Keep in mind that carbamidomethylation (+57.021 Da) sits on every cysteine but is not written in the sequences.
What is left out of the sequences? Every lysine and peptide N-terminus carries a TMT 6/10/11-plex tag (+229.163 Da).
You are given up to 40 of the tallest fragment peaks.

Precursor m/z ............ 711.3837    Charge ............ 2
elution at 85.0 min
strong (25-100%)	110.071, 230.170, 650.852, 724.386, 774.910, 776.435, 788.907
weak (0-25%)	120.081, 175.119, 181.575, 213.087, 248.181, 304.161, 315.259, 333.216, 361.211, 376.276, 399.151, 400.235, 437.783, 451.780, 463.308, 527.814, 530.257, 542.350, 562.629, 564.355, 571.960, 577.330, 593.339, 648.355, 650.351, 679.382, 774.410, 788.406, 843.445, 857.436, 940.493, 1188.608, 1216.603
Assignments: y1+ (175.119), y2+ (304.161), y7+ (774.410), b3+ (648.355), a1+ (315.259), whole tag (230.170)
Match: IW(+3.99)DLQTGAER 25%

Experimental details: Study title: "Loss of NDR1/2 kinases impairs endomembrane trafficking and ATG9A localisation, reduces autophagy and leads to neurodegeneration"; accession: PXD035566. This sample is of Mus musculus origin. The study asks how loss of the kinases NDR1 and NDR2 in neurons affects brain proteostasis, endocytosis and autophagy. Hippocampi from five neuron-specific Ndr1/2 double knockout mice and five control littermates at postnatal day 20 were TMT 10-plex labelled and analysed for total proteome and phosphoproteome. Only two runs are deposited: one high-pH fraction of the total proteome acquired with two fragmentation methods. Sample conditions: strain: C57BL/6J background; material: hippocampus; time: postnatal day 20; extract: total proteome (phospho-enrichment flow-through), high-pH reversed-phase fraction; tmt mix: 5 control and 5 Ndr1/2 double knockout hippocampi; fraction: high-pH fraction 4. Digested with trypsin. The peptide ions were fragmented by HCD; the mass spectrometer was Orbitrap Eclipse.